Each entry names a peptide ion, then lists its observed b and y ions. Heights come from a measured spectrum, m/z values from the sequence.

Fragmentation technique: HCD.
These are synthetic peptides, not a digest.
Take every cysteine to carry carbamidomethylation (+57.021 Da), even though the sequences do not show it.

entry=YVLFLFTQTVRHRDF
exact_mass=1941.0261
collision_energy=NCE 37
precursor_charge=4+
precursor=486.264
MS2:
166.086	74.95 [y1]
263.139	68.51 [b2]
376.223	32.74 [b3]
529.778	25.88 [y8(2+)]
580.302	100.00 [y9(2+)]
653.836	36.16 [y10(2+)]
710.378	17.26 [y11(2+)]
$$$$

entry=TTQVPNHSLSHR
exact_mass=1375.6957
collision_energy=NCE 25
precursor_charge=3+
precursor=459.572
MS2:
175.119	5.66 [y1]
203.103	27.32 [b2]
331.161	8.95 [b3]
368.696	5.70 [y6(2+)]
430.230	5.41 [b4]
474.244	100.00 [y8(2+)]
512.294	10.72 [y4]
523.778	57.37 [y9(2+)]
587.807	47.05 [y10(2+)]
599.326	8.51 [y5]
601.799	8.20 [b11(2+)]
638.331	17.00 [y11(2+)]
947.481	17.71 [y8]
$$$$

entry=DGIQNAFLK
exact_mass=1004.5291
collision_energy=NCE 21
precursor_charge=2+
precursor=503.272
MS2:
147.113	20.07 [y1]
173.056	4.46 [b2]
260.197	10.77 [y2]
286.140	28.98 [b3]
360.706	9.42 [y6(2+)]
407.265	10.22 [y3]
414.198	4.73 [b4]
417.248	22.34 [y7(2+)]
445.758	4.61 [y8(2+)]
478.302	8.07 [y4]
528.241	2.15 [b5]
592.345	37.01 [y5]
599.278	3.67 [b6]
720.404	100.00 [y6]
746.347	3.39 [b7]
833.488	4.38 [y7]
859.431	5.54 [b8]
890.509	0.57 [y8]
$$$$

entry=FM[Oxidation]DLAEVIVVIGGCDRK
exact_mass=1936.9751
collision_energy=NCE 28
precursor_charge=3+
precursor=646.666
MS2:
147.113	4.53 [y1]
295.111	18.77 [b2]
303.214	7.93 [y2]
346.661	2.60 [y6(2+)]
403.203	14.81 [y7(2+)]
410.138	16.35 [b3]
452.737	8.42 [y8(2+)]
502.271	7.28 [y9(2+)]
523.222	3.67 [b4]
558.813	5.83 [y10(2+)]
578.271	2.44 [y4]
594.259	2.12 [b5]
608.348	4.64 [y11(2+)]
635.293	11.53 [y5]
672.869	15.99 [y12(2+)]
692.314	65.92 [y6]
708.387	38.87 [y13(2+)]
723.302	6.91 [b6]
764.929	18.26 [y14(2+)]
805.398	43.70 [y7]
822.443	100.00 [y15(2+)]
895.961	22.12 [y16(2+)]
896.442	12.77 [b16(2+)]
904.467	35.33 [y8]
935.454	16.42 [b8]
1003.535	19.92 [y9]
1034.523	10.77 [b9]
1116.619	8.51 [y10]
1133.591	3.38 [b10]
1215.688	3.12 [y11]
1344.730	1.90 [y12]
$$$$

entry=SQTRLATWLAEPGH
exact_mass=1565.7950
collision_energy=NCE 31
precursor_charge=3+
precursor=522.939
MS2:
156.077	27.59 [y1]
213.098	6.24 [y2]
216.098	5.49 [b2]
310.151	100.00 [y3]
312.161	7.14 [y6(2+)]
379.711	2.36 [b7(2+)]
405.201	1.75 [y7(2+)]
439.194	8.16 [y4]
472.751	7.31 [b8(2+)]
473.247	4.16 [b4]
510.231	45.53 [y5]
529.293	1.38 [b9(2+)]
586.331	3.89 [b5]
623.315	23.11 [y6]
657.368	11.65 [b6]
676.359	7.59 [y12(2+)]
740.389	12.50 [y13(2+)]
758.416	34.01 [b7]
809.394	4.05 [y7]
944.495	34.20 [b8]
1057.579	3.24 [b9]
1128.616	1.19 [b10]
$$$$

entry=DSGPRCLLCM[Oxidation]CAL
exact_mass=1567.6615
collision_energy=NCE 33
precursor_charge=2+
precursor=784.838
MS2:
132.102	9.90 [y1]
203.066	2.66 [b2]
203.139	9.51 [y2]
337.140	1.21 [b6(2+)]
363.170	17.08 [y3]
393.682	7.38 [b7(2+)]
450.224	12.76 [b8(2+)]
510.205	7.97 [y4]
513.242	9.52 [b5]
530.239	16.09 [b9(2+)]
603.757	9.14 [b10(2+)]
655.298	0.83 [y10(2+)]
670.236	6.84 [y5]
673.272	13.00 [b6]
683.772	2.13 [b11(2+)]
786.356	35.47 [b7]
899.440	100.00 [b8]
1059.471	32.89 [b9]
1206.506	12.93 [b10]
$$$$

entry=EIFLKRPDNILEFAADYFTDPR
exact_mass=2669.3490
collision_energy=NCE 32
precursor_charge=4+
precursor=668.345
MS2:
175.119	5.54 [y1]
243.134	8.34 [b2]
272.172	100.00 [y2]
318.161	1.54 [y5(2+)]
387.199	2.29 [y3]
390.202	7.17 [b3]
488.246	12.61 [y4]
613.848	4.63 [b10(2+)]
635.315	21.14 [y5]
670.390	1.81 [b11(2+)]
679.354	1.74 [b17(3+)]
734.912	21.78 [b12(2+)]
798.378	8.18 [y6]
808.446	10.44 [b13(2+)]
843.964	8.62 [b14(2+)]
879.483	1.72 [b15(2+)]
913.405	6.34 [y7]
936.996	18.63 [b16(2+)]
984.442	2.60 [y8]
1113.605	1.63 [b9]
1226.689	3.69 [b10]
1339.773	3.25 [b11]
1468.816	2.02 [b12]
$$$$

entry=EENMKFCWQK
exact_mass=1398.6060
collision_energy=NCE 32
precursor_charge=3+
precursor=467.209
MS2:
147.113	78.81 [y1]
259.092	5.31 [b2]
275.171	21.94 [y2]
384.679	7.79 [y5(2+)]
448.726	60.40 [y6(2+)]
461.251	44.19 [y3]
514.246	35.60 [y7(2+)]
571.268	27.34 [y8(2+)]
621.281	60.40 [y4]
632.271	3.86 [b5]
635.789	4.85 [y9(2+)]
768.350	100.00 [y5]
896.445	36.38 [y6]
1027.485	3.47 [y7]
$$$$

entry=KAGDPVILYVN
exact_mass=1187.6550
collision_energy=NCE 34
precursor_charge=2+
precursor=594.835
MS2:
133.061	26.34 [y1]
200.139	0.92 [b2]
232.129	14.14 [y2]
257.161	0.67 [b3]
284.658	1.70 [b6(2+)]
341.200	14.28 [b7(2+)]
372.188	20.06 [b4]
395.193	2.73 [y3]
397.742	15.38 [b8(2+)]
469.241	1.30 [b5]
479.274	5.65 [b9(2+)]
508.277	1.79 [y4]
568.309	31.98 [b6]
681.393	84.08 [b7]
794.477	100.00 [b8]
817.482	0.66 [y7]
957.540	52.15 [b9]
1056.609	3.74 [b10]
$$$$

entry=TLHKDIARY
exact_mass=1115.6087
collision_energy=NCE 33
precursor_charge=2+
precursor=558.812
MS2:
182.081	9.71 [y1]
215.139	3.81 [b2]
352.198	20.65 [b3]
409.219	4.42 [y3]
451.746	100.00 [y7(2+)]
468.275	4.70 [b8(2+)]
480.293	2.75 [b4]
508.288	6.87 [y8(2+)]
522.303	19.08 [y4]
595.320	3.24 [b5]
637.330	41.06 [y5]
765.425	55.22 [y6]
902.484	24.99 [y7]
$$$$

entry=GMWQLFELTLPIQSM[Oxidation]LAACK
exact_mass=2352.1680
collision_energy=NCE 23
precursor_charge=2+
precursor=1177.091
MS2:
147.113	1.17 [y1]
307.143	7.31 [y2]
378.181	8.19 [y3]
449.218	6.03 [y4]
503.207	3.73 [b4]
616.291	9.84 [b5]
763.360	9.07 [b6]
796.369	5.90 [y7]
892.402	13.04 [b7]
924.428	2.15 [y8]
1005.486	16.54 [b8]
1106.534	13.56 [b9]
1134.565	100.00 [y10]
1219.618	10.27 [b10]
1247.649	20.46 [y11]
1348.696	19.51 [y12]
1461.780	5.83 [y13]
1590.823	5.42 [y14]
1737.891	2.08 [y15]
$$$$

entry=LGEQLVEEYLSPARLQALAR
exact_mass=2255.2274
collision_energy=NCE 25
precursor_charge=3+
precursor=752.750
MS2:
171.113	8.69 [b2]
175.119	5.57 [y1]
300.155	9.72 [b3]
428.214	20.50 [b4]
498.309	12.42 [y9(2+)]
541.298	21.98 [b5]
541.825	25.90 [y10(2+)]
598.367	14.92 [y11(2+)]
640.366	13.78 [b6]
679.899	14.28 [y12(2+)]
744.420	17.05 [y13(2+)]
808.941	99.66 [y14(2+)]
858.476	100.00 [y15(2+)]
898.452	4.62 [b8]
915.018	54.74 [y16(2+)]
979.047	20.40 [y17(2+)]
1061.515	3.81 [b9]
1072.079	16.60 [y19(2+)]
1261.631	6.30 [b11]
$$$$

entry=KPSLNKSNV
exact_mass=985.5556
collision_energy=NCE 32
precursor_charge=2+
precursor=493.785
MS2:
118.086	5.11 [y1]
226.155	31.20 [b2]
232.129	13.50 [y2]
313.187	2.20 [b3]
319.161	4.98 [y3]
334.708	0.83 [b6(2+)]
378.224	5.64 [b7(2+)]
426.271	3.85 [b4]
429.738	57.86 [y8(2+)]
435.246	22.63 [b8(2+)]
447.256	18.20 [y4]
540.314	38.38 [b5]
561.299	19.79 [y5]
668.409	18.08 [b6]
674.383	15.65 [y6]
755.441	10.28 [b7]
761.415	45.83 [y7]
858.468	100.00 [y8]
869.484	2.84 [b8]
$$$$